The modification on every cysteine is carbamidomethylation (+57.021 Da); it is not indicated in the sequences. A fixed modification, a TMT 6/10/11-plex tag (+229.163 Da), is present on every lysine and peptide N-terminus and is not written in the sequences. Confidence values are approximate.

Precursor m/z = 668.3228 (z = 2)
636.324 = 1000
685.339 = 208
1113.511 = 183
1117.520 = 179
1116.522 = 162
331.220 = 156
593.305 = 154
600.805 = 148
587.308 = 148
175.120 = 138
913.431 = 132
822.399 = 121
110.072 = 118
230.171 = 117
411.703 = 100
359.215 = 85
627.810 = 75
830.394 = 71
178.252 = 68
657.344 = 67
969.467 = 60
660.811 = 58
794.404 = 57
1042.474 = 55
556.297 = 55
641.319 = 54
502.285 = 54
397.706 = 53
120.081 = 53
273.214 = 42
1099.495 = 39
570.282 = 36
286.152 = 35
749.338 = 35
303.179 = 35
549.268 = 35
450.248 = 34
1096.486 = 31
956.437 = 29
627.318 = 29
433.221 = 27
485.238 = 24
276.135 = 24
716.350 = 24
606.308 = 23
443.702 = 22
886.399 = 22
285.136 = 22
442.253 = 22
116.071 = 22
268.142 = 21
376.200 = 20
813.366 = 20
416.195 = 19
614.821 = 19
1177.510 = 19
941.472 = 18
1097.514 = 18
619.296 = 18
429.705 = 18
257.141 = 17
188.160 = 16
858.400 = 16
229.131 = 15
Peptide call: EM(ox)NEHFQR
ID confidence: 99%
Modified residues: oxidation on M2
Monoisotopic mass: 1334.6240 Da
Matched intensity: 58%
Cleavages seen: 7 of 7
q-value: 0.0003
From protein: t-SNARE coiled-coil homology domain-containing protein (Dhaf_2019, B8FRE1)
Species: Desulfitobacterium hafniense
Precursor neutral mass: 1334.631 Da
Order taken from the database: none
Peak assignments:
ion	m/z
y1	175.12
y2	303.18
y3	450.25
y4	587.31
y5	716.35
y6	830.39
b1	359.22
b4	749.34
b5	886.40
b5(2+)	443.70
y2-NH3	286.15
y3-NH3	433.22
y4-NH3	570.28
y6-NH3	813.37
y7-CH4SO	913.43
b2-CH4SO	442.25
b3-CH4SO	556.30
b4-CH4SO	685.34
b5-CH4SO	822.40
b6-CH4SO	969.47
a1	331.22
a5	858.40
prec-CH4SO(2+)	636.32
immonium H	110.07
immonium F	120.08
tag ion	230.17

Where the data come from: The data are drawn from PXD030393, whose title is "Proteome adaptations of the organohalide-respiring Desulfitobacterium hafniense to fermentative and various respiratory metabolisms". Species of origin: Desulfitobacterium hafniense DCB-2. The enzyme used for digestion was trypsin. MS2 spectra: HCD, acquired on Orbitrap Fusion Lumos.